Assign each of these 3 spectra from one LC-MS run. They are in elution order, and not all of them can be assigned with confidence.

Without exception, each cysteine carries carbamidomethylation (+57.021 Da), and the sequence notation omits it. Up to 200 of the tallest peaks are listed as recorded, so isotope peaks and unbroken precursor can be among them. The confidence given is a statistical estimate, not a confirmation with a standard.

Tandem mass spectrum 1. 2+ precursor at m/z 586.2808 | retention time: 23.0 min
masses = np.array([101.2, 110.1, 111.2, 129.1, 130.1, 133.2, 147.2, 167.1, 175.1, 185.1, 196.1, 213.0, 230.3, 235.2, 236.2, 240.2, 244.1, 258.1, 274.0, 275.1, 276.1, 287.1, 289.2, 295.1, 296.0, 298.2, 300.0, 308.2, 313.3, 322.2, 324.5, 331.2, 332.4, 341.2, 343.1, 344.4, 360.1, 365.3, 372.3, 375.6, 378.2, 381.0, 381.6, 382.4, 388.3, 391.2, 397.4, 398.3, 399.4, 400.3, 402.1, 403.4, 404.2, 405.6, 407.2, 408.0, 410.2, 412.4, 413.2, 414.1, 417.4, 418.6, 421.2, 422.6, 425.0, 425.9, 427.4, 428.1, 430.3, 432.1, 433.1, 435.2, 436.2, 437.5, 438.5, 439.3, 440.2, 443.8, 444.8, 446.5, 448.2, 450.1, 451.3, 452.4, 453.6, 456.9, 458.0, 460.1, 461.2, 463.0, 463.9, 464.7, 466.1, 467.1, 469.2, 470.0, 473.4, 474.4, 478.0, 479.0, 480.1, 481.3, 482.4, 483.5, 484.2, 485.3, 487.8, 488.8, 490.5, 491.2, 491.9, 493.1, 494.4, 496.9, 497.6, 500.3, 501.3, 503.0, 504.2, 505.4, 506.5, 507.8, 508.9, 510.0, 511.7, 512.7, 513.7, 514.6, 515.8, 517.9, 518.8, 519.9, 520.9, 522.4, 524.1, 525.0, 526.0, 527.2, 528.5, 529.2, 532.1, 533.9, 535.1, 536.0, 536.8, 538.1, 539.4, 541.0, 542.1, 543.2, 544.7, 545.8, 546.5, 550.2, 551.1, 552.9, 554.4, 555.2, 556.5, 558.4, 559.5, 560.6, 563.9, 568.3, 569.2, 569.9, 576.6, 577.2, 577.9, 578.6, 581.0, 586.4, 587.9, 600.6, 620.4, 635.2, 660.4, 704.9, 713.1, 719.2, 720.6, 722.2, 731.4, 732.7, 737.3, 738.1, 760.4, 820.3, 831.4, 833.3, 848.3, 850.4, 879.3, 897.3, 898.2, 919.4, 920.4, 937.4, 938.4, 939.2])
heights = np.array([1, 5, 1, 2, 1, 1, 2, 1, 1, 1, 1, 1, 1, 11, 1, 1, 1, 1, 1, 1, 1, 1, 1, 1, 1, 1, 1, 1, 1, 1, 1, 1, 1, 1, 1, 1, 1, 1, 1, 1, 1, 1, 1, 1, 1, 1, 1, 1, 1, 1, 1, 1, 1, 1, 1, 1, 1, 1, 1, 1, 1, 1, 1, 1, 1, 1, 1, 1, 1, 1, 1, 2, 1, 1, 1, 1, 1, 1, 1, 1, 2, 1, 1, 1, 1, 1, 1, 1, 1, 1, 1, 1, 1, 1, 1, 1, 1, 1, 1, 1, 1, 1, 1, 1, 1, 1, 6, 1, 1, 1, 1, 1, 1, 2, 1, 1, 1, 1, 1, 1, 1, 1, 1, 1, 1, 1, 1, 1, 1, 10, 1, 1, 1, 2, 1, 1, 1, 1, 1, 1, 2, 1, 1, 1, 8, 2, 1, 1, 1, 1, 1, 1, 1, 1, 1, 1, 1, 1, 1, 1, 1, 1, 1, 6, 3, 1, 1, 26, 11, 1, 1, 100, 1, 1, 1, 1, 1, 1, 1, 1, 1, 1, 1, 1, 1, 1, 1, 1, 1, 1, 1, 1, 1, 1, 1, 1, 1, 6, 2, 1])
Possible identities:
#1 HPSQSTVCQK, very high
Calculated monoisotopic mass: 1170.5452 Da; From protein: Ankyrin repeat domain-containing protein 11 (Ankrd11, E9Q4F7)
Peak labels:
- 147.2: y1
- 275.1: y2
- 435.2: y3
- 850.4: y7
- 937.4: y8
- 517.9: y9++
- 235.2: b2
- 322.2: b3
- 450.1: b4
- 737.3: b7
- 897.3: b8
- 258.1: y2-NH3
- 919.4: y8-H2O
- 577.2: parent-H2O++
- 436.2: y3 isotope
- 920.4: y8-H2O isotope
- 938.4: y8 isotope

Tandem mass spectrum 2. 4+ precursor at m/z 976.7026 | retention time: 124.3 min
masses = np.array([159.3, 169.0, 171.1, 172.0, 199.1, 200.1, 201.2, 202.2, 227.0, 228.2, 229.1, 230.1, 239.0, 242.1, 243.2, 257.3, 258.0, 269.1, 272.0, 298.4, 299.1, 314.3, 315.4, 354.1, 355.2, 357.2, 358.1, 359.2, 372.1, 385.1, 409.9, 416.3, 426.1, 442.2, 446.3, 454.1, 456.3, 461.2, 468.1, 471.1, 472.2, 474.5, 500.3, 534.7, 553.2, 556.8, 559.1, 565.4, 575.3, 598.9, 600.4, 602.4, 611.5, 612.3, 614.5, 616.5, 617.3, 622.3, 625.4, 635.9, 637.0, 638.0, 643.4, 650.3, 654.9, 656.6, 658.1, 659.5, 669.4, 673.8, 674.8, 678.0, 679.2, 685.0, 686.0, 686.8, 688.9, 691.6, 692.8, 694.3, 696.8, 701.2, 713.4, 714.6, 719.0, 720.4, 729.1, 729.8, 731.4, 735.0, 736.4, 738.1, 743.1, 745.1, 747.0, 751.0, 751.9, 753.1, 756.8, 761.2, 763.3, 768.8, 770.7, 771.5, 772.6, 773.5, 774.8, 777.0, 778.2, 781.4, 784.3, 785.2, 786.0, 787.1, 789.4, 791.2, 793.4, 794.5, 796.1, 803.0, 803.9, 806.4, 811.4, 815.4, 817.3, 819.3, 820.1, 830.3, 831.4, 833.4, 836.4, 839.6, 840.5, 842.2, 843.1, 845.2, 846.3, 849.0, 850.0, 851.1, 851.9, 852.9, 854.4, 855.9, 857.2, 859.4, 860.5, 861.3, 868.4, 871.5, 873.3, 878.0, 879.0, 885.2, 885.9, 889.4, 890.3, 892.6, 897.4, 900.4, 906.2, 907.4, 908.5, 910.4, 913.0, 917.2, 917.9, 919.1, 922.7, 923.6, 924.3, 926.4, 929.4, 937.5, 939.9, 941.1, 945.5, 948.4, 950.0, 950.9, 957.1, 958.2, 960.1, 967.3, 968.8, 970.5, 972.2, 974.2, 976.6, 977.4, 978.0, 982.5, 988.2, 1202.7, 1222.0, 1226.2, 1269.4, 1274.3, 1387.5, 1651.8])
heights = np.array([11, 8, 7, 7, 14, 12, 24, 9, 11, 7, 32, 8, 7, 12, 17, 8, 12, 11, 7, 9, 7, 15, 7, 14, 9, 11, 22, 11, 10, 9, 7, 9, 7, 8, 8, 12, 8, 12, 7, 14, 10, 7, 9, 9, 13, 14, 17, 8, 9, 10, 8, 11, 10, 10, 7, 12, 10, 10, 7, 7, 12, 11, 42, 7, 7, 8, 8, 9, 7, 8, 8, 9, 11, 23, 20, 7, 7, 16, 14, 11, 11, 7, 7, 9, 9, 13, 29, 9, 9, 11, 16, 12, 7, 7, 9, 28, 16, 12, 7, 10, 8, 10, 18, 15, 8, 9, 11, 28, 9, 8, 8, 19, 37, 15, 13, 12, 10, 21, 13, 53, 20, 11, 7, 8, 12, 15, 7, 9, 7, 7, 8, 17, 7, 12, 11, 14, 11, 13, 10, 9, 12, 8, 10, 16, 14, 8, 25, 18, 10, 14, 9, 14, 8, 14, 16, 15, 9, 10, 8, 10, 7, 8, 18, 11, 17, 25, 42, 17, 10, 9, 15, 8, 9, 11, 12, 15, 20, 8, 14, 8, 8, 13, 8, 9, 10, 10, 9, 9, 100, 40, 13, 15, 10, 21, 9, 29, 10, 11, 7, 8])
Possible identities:
#1 VEEITMREEVGNISILQENDFGDFGMDDREIM(ox)R, low
#2 VEEITMREEVGNISILQENDFGDFGM(ox)DDREIMR, very low
From protein: Double-strand-break repair protein rad21 homolog (Rad21, Q61550)
Peak labels for the leading candidate:
- 720.4: y5
- 643.4: y10++
- 803.0: y13++
- 860.5: y14++
- 1202.7: y20++
- 1226.2: y31+++
- 229.1: b2
- 358.1: b3
- 471.1: b4
- 859.4: b7
- 1387.5: b12
- 751.0: b13++
- 794.5: b14++
- 907.4: b16++
- 201.2: a2

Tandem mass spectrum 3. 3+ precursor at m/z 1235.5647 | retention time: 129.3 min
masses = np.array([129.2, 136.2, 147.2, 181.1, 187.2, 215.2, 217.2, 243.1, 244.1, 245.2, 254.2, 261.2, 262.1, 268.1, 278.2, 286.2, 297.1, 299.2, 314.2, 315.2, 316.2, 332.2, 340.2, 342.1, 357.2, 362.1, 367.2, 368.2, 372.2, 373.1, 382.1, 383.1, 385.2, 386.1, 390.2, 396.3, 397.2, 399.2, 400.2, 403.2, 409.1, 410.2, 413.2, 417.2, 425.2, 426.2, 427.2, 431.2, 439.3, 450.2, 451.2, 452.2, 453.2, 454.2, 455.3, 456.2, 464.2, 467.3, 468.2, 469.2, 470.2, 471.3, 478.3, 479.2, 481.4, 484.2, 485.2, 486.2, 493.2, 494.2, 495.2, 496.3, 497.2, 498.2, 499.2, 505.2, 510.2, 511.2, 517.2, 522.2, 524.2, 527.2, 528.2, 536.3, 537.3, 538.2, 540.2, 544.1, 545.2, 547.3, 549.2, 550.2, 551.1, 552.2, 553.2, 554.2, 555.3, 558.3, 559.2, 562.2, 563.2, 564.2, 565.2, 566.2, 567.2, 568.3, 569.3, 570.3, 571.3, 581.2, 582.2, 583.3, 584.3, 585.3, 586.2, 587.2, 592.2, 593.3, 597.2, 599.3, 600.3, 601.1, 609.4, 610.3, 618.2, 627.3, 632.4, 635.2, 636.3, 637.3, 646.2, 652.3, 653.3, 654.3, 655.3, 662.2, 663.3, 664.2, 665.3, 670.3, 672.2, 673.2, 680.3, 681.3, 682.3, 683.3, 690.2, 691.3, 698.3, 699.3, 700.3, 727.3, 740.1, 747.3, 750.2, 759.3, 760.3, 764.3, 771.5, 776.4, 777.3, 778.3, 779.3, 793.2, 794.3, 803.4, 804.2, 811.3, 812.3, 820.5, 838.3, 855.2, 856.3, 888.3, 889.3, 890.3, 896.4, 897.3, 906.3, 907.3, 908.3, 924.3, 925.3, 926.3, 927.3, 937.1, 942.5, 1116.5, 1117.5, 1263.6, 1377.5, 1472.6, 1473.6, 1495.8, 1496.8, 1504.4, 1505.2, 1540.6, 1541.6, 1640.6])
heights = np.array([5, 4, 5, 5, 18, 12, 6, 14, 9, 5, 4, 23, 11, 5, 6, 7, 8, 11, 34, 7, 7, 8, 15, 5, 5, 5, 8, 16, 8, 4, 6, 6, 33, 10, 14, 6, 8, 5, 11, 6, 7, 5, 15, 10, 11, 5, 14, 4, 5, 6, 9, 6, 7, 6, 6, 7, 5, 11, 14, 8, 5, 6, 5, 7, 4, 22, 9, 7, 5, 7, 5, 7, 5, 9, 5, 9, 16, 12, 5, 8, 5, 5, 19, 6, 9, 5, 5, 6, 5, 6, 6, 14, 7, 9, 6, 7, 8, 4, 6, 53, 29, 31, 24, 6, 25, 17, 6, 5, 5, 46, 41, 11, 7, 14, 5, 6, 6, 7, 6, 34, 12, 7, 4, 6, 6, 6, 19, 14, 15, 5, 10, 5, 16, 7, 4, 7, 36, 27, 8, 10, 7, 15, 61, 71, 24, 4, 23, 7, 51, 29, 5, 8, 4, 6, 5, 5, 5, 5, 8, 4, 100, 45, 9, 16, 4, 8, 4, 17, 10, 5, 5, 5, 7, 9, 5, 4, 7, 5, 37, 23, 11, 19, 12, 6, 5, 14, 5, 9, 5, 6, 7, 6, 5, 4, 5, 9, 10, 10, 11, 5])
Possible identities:
#1 TIANQAVPFSACTM(ox)LLDSEVYNM(ox)PLESQGDENK, very high
Calculated monoisotopic mass: 3703.6692 Da; From protein: Ankyrin repeat domain-containing protein 11 (Ankrd11, E9Q4F7)
Peak labels:
- 261.2: y2
- 390.2: y3
- 505.2: y4
- 562.2: y5
- 690.2: y6
- 777.3: y7
- 906.3: y8
- 1116.5: y10
- 1263.6: y11
- 632.4: y11++
- 1377.5: y12
- 1540.6: y13
- 1504.4: y26++
- 215.2: b2
- 286.2: b3
- 400.2: b4
- 528.2: b5
- 599.3: b6
- 698.3: b7
- 942.5: b9
- 243.1: y2-H2O
- 673.2: y6-NH3
- 759.3: y7-H2O
- 268.1: b3-H2O
- 382.1: b4-H2O
- 383.1: b4-NH3
- 581.2: b6-H2O
- 680.3: b7-H2O
- 187.2: a2
- 670.3: a7
- 372.2: a4 or y3-H2O
- 510.2: b5-H2O or y9++
- 681.3: b7-NH3 or b13++
- 600.3: b6 isotope
- 691.3: y6 isotope
- 699.3: b7 isotope
- 778.3: y7 isotope
- 907.3: y8 isotope
- 1117.5: y10 isotope
- 1541.6: y13 isotope

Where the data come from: The biological source of the sample is Mus musculus. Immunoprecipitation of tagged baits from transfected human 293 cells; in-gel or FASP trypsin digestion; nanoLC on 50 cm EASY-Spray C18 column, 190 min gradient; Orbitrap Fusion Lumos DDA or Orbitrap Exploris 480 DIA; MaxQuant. Sample details: material: cells; treatment: bait: wild-type EGFP-ANKRD11. Protease for the digest: trypsin. These are HCD spectra. Expect fragment mass errors of up to 0.5 m/z.